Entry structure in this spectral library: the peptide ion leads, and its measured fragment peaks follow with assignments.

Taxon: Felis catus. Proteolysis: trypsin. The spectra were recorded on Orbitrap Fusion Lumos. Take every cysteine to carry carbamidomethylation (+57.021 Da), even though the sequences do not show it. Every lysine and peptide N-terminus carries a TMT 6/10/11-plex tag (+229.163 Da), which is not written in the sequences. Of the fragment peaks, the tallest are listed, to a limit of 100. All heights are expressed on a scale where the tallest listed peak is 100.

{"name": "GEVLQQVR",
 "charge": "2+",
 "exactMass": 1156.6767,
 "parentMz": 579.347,
 "mz": [101.071,110.071,116.071,133.043,141.102,142.098,158.092,173.129,175.119,178.205,178.215,185.128,185.165,186.154,195.113,201.123,212.139,213.123,213.159,214.119,229.166,230.150,230.170,240.134,242.150,257.126,257.161,258.145,274.188,287.192,301.244,308.669,311.172,314.697,331.672,339.203,344.188,353.193,357.213,358.229,363.670,365.239,367.208,376.276,378.730,385.220,388.240,388.712,393.234,416.235,424.704,450.255,473.329,487.309,504.315,505.319,513.278,515.304,530.305,551.304,557.763,561.288,570.341,570.835,583.379,584.363,600.391,601.390,605.293,628.388,643.390,648.323,662.334,665.350,670.405,688.420,704.361,726.336,728.449,742.458,756.447,773.476,801.505,825.378,833.400,839.481,848.399,856.511,871.501,884.505,900.572,912.397,928.522,955.562,982.537,983.543,985.542,999.558,1000.558,1002.569],
 "i": [9.0,7.0,3.9,6.2,2.4,2.4,6.1,2.5,25.2,7.9,7.5,8.4,2.3,3.7,2.2,5.0,2.2,6.9,2.6,2.3,2.4,8.9,49.0,59.0,2.8,3.9,3.7,11.3,2.7,3.5,3.8,3.4,2.5,4.4,7.6,40.4,2.8,4.8,3.7,2.2,3.3,3.9,2.7,39.4,2.2,2.5,3.7,5.1,7.5,21.6,5.8,11.9,100.0,17.3,2.3,17.4,2.4,45.6,2.5,9.6,2.3,3.4,2.6,2.6,2.9,6.8,5.7,5.8,6.0,34.1,4.7,3.0,6.8,13.3,2.7,22.5,3.2,8.8,6.5,10.6,20.9,4.2,14.5,2.7,4.6,2.4,8.7,4.4,3.3,13.1,9.5,4.3,8.9,2.5,2.9,3.8,7.8,14.6,31.5,32.3],
 "label": ["imm(Q)","","","","","","y1-NH3","","y1","","","","","","","","","","","","","","cleaved tag","","","","y2-NH3","","y2","b1","","","","","","","","","","","","","","","","y3-NH3","a2","","","b2","","","","a3","","","y4-NH3","b3","y4","","","","prec-H2O++","prec-NH3++","","","a4","","","b4","y5","","","","","","","","a5","y6","b5","","","","","","","a6","y7","b6","","","","","","","","","",""]}
Reliability: firm

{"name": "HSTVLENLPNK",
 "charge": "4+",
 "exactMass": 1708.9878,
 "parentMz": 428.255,
 "mz": [102.055,102.312,105.486,109.381,109.480,110.067,110.071,110.742,115.087,118.428,136.076,157.126,159.833,164.472,167.082,175.119,176.160,178.134,178.208,180.077,188.048,199.071,207.088,212.104,225.098,230.171,248.181,257.353,264.160,278.158,285.677,294.190,299.115,303.224,304.690,313.696,318.688,319.413,327.201,327.693,330.271,340.841,345.197,356.252,357.177,359.213,361.232,369.736,370.238,375.230,376.201,376.276,376.298,384.235,392.212,400.240,418.250,425.755,434.759,439.751,448.757,463.823,473.293,474.262,482.776,483.270,488.261,489.324,490.279,490.320,491.781,496.772,499.310,501.289,505.778,517.319,534.343,539.810,543.377,548.825,553.317,562.324,569.360,570.347,587.372,602.406,626.381,630.404,654.377,672.414,689.438,731.451,759.448,767.464,845.492,873.489,896.505,1010.546],
 "i": [3.4,1.4,1.5,1.6,1.4,3.4,75.5,1.5,2.8,1.5,4.8,3.8,2.7,2.2,4.9,5.3,2.6,3.8,16.9,3.8,2.8,2.4,3.3,4.7,10.3,67.3,100.0,2.6,2.2,18.3,8.4,23.4,3.1,6.6,2.6,27.0,6.0,2.5,5.3,20.2,6.2,2.6,3.2,2.9,2.5,3.9,11.6,3.5,67.3,5.3,2.6,61.4,1.7,47.9,2.5,2.9,5.7,6.5,9.4,15.0,42.2,2.8,16.2,6.6,4.0,8.1,7.7,7.5,5.0,99.5,12.8,15.0,4.0,12.6,49.4,12.4,4.2,5.0,2.9,3.0,3.2,2.9,3.0,9.5,81.4,4.4,3.6,11.3,4.3,3.9,3.3,3.2,12.8,5.6,4.6,28.1,9.2,10.6],
 "label": ["imm(E)","","","","","","imm(H)","","","","","","","","","","","","","","","","","internal PN","","cleaved tag","","","","b3++","y3-NH3++","y3++","","","","","b4-H2O++","","","b4++","","","","","internal LEN","","","","","b5-H2O++","","y1","","b5++","","","","","","b6-H2O++","b6++","","y2-NH3","","","","","","","y2","","b7-H2O++","","","b7++","","","","","","b8-H2O++","b8++","y3-H2O","y3-NH3","y3","","a4","","b4","","","","","b5","","","b6","b7"]}
Reliability: firm